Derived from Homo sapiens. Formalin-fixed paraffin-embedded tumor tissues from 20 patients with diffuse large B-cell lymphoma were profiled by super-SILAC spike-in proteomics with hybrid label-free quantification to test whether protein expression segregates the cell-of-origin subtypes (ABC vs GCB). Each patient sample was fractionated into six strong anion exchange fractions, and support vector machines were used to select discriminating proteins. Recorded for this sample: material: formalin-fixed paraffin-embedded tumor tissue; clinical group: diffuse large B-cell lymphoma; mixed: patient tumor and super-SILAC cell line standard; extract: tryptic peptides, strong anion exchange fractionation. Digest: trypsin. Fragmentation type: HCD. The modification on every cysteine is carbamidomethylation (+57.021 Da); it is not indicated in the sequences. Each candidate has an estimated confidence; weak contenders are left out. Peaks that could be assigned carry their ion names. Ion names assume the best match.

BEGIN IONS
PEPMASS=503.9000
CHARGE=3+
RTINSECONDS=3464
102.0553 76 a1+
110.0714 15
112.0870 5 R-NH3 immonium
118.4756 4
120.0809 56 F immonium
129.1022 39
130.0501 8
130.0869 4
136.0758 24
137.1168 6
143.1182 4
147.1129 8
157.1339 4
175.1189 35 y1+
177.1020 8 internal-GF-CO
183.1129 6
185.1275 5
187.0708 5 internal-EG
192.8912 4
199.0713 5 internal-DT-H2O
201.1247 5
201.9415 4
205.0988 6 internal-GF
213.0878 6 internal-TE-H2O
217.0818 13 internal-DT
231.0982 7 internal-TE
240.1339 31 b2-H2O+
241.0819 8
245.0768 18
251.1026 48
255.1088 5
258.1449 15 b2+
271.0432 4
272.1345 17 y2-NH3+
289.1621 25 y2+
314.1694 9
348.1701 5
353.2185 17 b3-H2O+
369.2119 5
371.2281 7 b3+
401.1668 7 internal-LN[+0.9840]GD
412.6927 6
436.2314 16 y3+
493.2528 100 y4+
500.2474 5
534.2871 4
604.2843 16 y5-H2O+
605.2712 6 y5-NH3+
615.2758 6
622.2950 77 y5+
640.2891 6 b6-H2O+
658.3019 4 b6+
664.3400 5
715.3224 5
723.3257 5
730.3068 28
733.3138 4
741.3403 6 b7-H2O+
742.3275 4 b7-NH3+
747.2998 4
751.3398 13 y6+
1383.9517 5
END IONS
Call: EKLN[+0.9840]GDTEEGFNR (very strong, 99%)
Error: +2.6 ppm
Taxon: Homo sapiens
Neutral mass: 1508.678 Da